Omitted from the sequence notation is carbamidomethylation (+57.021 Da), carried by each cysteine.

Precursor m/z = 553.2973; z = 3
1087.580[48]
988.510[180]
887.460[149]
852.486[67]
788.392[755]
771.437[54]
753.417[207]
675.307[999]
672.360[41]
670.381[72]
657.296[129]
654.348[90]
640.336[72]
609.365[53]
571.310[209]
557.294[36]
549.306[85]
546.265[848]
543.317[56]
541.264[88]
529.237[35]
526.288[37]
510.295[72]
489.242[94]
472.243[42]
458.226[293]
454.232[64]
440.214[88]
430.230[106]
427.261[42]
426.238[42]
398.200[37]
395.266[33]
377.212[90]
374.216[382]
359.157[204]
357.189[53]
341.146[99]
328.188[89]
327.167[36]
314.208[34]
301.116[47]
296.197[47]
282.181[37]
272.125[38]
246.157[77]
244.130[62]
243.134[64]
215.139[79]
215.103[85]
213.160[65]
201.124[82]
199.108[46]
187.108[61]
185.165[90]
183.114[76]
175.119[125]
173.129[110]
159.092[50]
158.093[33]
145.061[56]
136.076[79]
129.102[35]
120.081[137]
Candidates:
1. SGVDVIVTVIEGDQAR	high, 99%
Modified residues: none
Molecular formula: C70H120N20O26
Monoisotopic mass: 1656.8683 Da
Mass error: +1.1 ppm
Cleavages seen: 14 of 15
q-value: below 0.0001
Protein match: Exoribonuclease phosphorolytic domain-containing protein (FUG_LOCUS72758, A0A2H3GBY6)
Order not shown by the fragments: S1-G2
Annotated peaks:
1087.580[48] [y10]
988.510[180] [y9]
887.460[149] [y8]
852.486[67] [b9-H2O]
788.392[755] [y7]
771.437[54] [none]
753.417[207] [b8-H2O]
675.307[999] [y6]
672.360[41] [none]
670.381[72] [b7]
657.296[129] [y6-H2O]
654.348[90] [none]
640.336[72] [none]
609.365[53] [none]
571.310[209] [b6]
557.294[36] [none]
549.306[85] [none]
546.265[848] [y5]
543.317[56] [a6]
541.264[88] [none]
529.237[35] [y5-NH3]
526.288[37] [none]
510.295[72] [none]
489.242[94] [y4]
472.243[42] [none]
458.226[293] [b5]
454.232[64] [none]
440.214[88] [b5-H2O]
430.230[106] [a5]
427.261[42] [none]
426.238[42] [none]
398.200[37] [none]
395.266[33] [none]
377.212[90] [none]
374.216[382] [y3]
359.157[204] [b4]
357.189[53] [y3-NH3]
341.146[99] [b4-H2O]
328.188[89] [int DVI]
327.167[36] [none]
314.208[34] [int IVT]
301.116[47] [int GDQ]
296.197[47] [int IVT-H2O]
282.181[37] [none]
272.125[38] [int GVD]
246.157[77] [y2]
244.130[62] [b3]
243.134[64] [int IE]
215.139[79] [int IE-CO]
215.103[85] [int VD]
213.160[65] [int VI]
201.124[82] [int VT]
199.108[46] [none]
187.108[61] [int VD-CO]
185.165[90] [int VI-CO]
183.114[76] [int VT-H2O]
175.119[125] [y1]
173.129[110] [int VT-CO]
159.092[50] [none]
158.093[33] [y1-NH3]
145.061[56] [b2]
136.076[79] [none]
129.102[35] [none]
120.081[137] [none]

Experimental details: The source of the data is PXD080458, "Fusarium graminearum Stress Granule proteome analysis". Sample origin: Fusarium graminearum. For digestion, trypsin was used. Mass spectrometer used: Q Exactive.